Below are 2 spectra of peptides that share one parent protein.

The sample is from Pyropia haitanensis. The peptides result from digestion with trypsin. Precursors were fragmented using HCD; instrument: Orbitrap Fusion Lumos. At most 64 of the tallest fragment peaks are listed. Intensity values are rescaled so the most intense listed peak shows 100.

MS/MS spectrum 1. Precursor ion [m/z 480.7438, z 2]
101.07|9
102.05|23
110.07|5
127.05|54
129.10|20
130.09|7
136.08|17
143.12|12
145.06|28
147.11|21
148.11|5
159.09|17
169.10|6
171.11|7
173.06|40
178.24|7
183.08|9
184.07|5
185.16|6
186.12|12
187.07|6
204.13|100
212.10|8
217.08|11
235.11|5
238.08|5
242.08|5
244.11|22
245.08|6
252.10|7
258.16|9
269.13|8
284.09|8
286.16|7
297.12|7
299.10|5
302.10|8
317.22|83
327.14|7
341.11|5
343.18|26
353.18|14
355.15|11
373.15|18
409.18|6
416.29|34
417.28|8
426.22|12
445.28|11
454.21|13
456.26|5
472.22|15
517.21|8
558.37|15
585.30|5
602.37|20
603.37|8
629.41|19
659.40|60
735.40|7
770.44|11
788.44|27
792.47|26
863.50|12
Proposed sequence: GDEGWVIGK
Confidence: 99%
Peak assignments: 102.05 (immonium E), 129.10 (y1-H2O), 130.09 (y1-NH3), 143.12 (IG-CO internal), 145.06 (a2), 147.11 (y1), 159.09 (immonium W), 171.11 (IG internal), 173.06 (b2), 186.12 (y2-H2O), 187.07 (EG internal), 204.13 (y2), 244.11 (GW internal), 284.09 (b3-H2O), 286.16 (WV internal), 302.10 (b3), 317.22 (y3), 341.11 (b4-H2O), 343.18 (GWV internal), 373.15 (EGW internal), 416.29 (y4), 472.22 (parent-NH3²⁺), 602.37 (y5), 659.40 (y6), 770.44 (y7-H2O), 788.44 (y7)

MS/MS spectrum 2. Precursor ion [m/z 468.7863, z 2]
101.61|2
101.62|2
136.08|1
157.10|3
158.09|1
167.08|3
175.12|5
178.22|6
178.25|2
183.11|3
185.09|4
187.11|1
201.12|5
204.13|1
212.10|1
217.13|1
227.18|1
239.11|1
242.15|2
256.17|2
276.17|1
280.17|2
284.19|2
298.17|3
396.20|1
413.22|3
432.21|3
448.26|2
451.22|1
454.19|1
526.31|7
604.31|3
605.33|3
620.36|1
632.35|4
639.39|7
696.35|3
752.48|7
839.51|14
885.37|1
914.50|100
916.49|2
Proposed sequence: PSLLIHTR
Confidence: 99%
Peak assignments: 157.10 (a2), 158.09 (y1-NH3), 167.08 (b2-H2O), 175.12 (y1), 185.09 (b2), 276.17 (y2), 280.17 (b3-H2O), 298.17 (b3), 396.20 (y3-NH3), 413.22 (y3), 526.31 (y4), 639.39 (y5), 752.48 (y6), 839.51 (y7)

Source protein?
Uncharacterized protein (I4F81_002242, A0ACC3BPU9, Pyropia yezoensis).

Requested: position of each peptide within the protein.
GDEGWVIGK (203-211), PSLLIHTR (212-219).

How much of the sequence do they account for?
In residues: 17 of 464, or 4%.